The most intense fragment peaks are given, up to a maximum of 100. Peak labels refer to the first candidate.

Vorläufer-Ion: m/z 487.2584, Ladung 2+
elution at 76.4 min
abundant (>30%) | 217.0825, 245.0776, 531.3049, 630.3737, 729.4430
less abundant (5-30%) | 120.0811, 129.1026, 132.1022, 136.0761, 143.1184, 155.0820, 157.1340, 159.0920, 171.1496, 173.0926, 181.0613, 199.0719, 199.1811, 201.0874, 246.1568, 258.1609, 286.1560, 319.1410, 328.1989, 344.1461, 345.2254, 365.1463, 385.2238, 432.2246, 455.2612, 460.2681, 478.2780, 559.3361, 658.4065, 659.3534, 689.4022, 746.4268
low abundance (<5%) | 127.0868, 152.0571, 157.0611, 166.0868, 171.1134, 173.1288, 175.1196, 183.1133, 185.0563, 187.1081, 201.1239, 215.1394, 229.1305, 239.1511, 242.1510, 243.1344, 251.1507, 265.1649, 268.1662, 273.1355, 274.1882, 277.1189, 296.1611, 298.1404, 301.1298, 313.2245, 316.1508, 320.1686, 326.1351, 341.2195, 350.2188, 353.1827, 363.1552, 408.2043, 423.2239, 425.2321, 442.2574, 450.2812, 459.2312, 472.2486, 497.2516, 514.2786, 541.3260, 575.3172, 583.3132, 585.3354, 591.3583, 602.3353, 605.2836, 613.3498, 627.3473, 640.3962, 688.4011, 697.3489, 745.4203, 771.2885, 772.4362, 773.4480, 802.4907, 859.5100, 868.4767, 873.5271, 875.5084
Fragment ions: 630.3737 [y5], 245.0776 [b2], 531.3049 [y4], 217.0825 [a2], 729.4430 [y6], 286.1560 [internal VW], 345.2254 [y3], 344.1461 [b3], 258.1609 [internal VW-CO], 159.0920 [W immonium], 328.1989 [y3-NH3], 246.1568 [y2], 385.2238 [internal VVW], 514.2786 [y4-NH3], 229.1305 [y2-NH3], 541.3260 [internal VWVR], 442.2574 [internal WVR], 316.1508 [a3], 613.3498 [y5-NH3], 326.1351 [b3-H2O]
Suggested sequence: DEVVWVRA 98%
Mods: none | Theoretical neutral mass: 972.5029 Da | Mass error: -0.6 ppm | Intensity explained: 55% | Bonds covered: 5 of 7 | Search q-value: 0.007 | Protein match: Aspartate--tRNA ligase, cytoplasmic (DARS1, P14868) | Position in protein: 57-64 | Protein's organism: Homo sapiens | Precursor neutral mass: 972.502 Da | Order not fixed by the main ion series: D1-E2, R7-A8

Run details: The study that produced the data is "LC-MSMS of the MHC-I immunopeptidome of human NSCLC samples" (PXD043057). This one is from Homo sapiens. Recorded for this sample: material: lung tumor tissue; clinical group: non-small cell lung carcinoma; extract: MHC class I immunoprecipitation (W6/32), eluted peptides. No protease step here; the peptides were measured undigested. Spectrometer: orbitrap.